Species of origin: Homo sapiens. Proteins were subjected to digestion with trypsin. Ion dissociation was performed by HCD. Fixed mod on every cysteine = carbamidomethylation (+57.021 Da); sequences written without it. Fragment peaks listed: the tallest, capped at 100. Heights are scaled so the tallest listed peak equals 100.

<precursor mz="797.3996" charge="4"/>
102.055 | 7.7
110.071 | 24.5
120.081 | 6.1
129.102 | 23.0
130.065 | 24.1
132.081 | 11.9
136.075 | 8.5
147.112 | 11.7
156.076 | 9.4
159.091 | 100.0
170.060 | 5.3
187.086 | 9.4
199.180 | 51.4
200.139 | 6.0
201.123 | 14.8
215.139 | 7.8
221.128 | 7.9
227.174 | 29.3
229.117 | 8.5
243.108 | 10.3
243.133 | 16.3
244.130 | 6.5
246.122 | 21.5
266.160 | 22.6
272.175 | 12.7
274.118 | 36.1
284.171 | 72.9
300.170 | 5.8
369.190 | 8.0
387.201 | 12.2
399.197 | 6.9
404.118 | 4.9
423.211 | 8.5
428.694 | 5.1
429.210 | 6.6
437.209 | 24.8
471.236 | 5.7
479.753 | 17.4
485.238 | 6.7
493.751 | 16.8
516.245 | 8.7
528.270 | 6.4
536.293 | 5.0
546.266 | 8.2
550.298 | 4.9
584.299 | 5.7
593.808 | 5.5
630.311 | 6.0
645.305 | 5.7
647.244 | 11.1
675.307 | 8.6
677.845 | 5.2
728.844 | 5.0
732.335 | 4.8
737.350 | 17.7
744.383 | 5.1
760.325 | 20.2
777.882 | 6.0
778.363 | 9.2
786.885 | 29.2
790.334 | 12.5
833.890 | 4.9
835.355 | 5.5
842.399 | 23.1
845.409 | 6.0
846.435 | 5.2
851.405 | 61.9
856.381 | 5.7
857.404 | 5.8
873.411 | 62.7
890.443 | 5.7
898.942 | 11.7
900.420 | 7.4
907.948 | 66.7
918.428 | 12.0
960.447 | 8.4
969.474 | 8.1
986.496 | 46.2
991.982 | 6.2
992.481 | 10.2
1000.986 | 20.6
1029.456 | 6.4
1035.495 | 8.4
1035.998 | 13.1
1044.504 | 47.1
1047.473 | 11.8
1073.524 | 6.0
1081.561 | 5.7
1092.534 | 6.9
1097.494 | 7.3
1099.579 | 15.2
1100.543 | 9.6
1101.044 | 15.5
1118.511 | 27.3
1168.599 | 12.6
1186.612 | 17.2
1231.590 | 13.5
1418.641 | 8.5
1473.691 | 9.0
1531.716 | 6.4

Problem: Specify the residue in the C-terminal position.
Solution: It is lysine (K).

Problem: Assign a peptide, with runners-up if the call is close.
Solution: ILDKCNELLSWLEVNQLAEKDEFDHK - very strong, 99%

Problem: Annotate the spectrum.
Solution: {"147.112": "y1", "284.171": "y2", "399.197": "y3", "546.266": "y4", "675.307": "y5", "790.334": "y6", "918.428": "y7", "1047.473": "y8", "1118.511": "y9", "1231.590": "y10", "1473.691": "y12", "737.350": "y12++", "786.885": "y13++", "851.405": "y14++", "907.948": "y15++", "1000.986": "y16++", "1044.504": "y17++", "1101.044": "y18++", "227.174": "b2", "873.411": "b7", "437.209": "b7++", "986.496": "b8", "493.751": "b8++", "1099.579": "b9", "550.298": "b9++", "1186.612": "b10", "593.808": "b10++", "129.102": "y1-H2O", "266.160": "y2-H2O", "900.420": "y7-H2O", "1029.456": "y8-H2O", "728.844": "y12-NH3++", "777.882": "y13-H2O++", "778.363": "y13-NH3++", "842.399": "y14-H2O++", "898.942": "y15-H2O++", "991.982": "y16-H2O++", "992.481": "y16-NH3++", "1035.495": "y17-H2O++", "1035.998": "y17-NH3++", "1092.534": "y18-NH3++", "856.381": "b7-NH3", "428.694": "b7-NH3++", "969.474": "b8-NH3", "485.238": "b8-NH3++", "1081.561": "b9-H2O", "1168.599": "b10-H2O", "677.845": "b11-H2O++", "199.180": "a2", "201.123": "internal LS", "215.139": "internal EL-CO", "229.117": "internal LD", "243.108": "internal NQ", "243.133": "internal EL", "244.130": "internal DK", "246.122": "internal SW-CO", "272.175": "internal WL-CO", "274.118": "internal SW", "300.170": "internal WL", "369.190": "internal LSW-H2O", "387.201": "internal LSW", "429.210": "internal WLE", "516.245": "internal SWLE", "102.055": "E immonium", "110.071": "H immonium", "120.081": "F immonium", "159.091": "W immonium"}

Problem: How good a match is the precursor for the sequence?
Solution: That is an error of -0.3 ppm, since the calculated m/z is 797.3999.

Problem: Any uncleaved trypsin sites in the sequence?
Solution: 2 left uncut: after K4 and K20.